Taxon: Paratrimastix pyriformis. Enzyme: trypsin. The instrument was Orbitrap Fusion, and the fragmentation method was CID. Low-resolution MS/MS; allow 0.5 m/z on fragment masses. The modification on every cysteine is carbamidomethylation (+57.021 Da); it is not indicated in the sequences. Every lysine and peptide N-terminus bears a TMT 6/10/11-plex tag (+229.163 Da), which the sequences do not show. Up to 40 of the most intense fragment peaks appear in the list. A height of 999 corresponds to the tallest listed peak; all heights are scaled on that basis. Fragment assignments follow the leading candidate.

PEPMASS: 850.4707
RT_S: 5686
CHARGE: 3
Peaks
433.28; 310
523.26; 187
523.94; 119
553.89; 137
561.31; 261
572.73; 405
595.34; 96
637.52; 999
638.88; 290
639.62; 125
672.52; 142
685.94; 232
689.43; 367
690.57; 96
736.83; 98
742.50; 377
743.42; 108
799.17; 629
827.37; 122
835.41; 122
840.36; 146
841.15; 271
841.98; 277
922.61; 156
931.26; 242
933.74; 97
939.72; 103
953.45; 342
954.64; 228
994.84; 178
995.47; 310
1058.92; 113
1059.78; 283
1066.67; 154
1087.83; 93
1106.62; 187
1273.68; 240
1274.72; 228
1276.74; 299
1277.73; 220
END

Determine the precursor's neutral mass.
2548.390 Da, where the mass equals 3 times (m/z − 1.00728).

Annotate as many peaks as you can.
433.28: y2
561.31: y3
689.43: y4
953.45: y6
1066.67: y7
1276.74: y9
638.88: y9++
523.26: b8++
572.73: b9++
1273.68: b10
637.52: b10++
685.94: b11++
742.50: b12++
799.17: b13++
931.26: b15++
995.47: b16++
1058.92: b17++
1087.83: b18++
835.41: y5-NH3
690.57: y4 isotope
954.64: y6 isotope
1274.72: b10 isotope
1277.73: y9 isotope

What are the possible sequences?
RADETTAAVEPILTYQQGK (99%)

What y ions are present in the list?
y2, y3, y4, y6, y7 and y9.

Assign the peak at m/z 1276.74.
Identity of m/z 1276.74: y9 - the last 9 residues (PILTYQQGK), charge 1+.